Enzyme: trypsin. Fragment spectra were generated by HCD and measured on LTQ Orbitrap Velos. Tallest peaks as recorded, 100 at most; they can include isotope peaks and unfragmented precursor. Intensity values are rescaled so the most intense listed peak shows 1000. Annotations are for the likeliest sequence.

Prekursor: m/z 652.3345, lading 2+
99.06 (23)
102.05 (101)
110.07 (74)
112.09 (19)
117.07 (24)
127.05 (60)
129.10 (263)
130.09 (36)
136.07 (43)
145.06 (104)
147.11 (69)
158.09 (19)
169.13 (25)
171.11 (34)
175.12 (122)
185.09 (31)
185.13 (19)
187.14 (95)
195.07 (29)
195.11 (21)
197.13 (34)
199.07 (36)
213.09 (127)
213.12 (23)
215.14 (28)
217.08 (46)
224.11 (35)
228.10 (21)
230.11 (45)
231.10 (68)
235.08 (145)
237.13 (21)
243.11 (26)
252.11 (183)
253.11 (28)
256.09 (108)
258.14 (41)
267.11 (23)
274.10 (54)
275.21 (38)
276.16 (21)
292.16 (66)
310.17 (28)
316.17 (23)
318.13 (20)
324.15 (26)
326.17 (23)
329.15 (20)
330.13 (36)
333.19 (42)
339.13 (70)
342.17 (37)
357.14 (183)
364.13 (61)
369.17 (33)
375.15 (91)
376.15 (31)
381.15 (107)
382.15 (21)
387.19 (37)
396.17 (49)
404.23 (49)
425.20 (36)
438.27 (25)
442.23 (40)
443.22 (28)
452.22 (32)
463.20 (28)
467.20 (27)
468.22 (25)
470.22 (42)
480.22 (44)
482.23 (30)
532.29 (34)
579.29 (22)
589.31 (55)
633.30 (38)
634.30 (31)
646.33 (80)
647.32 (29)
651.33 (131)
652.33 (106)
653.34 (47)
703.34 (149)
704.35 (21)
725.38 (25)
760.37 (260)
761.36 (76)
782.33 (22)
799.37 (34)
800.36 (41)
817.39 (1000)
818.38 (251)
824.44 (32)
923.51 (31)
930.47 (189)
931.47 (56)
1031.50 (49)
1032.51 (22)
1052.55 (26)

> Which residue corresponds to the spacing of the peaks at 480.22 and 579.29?
They sit 99.07 apart, and that matches valine (V) (residue mass 99.07).

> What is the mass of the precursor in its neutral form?
Result 1302.654 Da; calc: (m/z − 1.00728) × 2.

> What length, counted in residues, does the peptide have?
It has 11 residues.

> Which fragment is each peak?
147.11 y1 +K, 275.21 y2 +K, 438.27 y3 +Y, 725.38 y6 +ASE, 824.44 y7 +V, 923.51 y8 +V, 1052.55 y9 +E, 252.11 b2 +NH, 381.15 b3 +E, 480.22 b4 +V, 579.29 b5 +V, 129.10 y1-H2O, 130.09 y1-NH3, 235.08 b2-NH3, 364.13 b3-NH3, 463.20 b4-NH3, 633.30 b6-NH3, 224.11 a2, 652.33 parent++, 102.05 Imm-E, 110.07 Imm-H, 136.07 Imm-Y, 253.11 b2 isotope, 382.15 b3 isotope

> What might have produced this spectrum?
NHEVVASEYKK 0.99
Likely interfering peptide: GSETLGGGGGGAAGTR (2+, m/z 652.81): 145.06 b2, 175.12 y1, 333.19 y3, 375.15 b4, 404.23 y4, 589.31 y7, 646.33 y8, 703.34 y9, 760.37 y10, 817.39 y11, 930.47 y12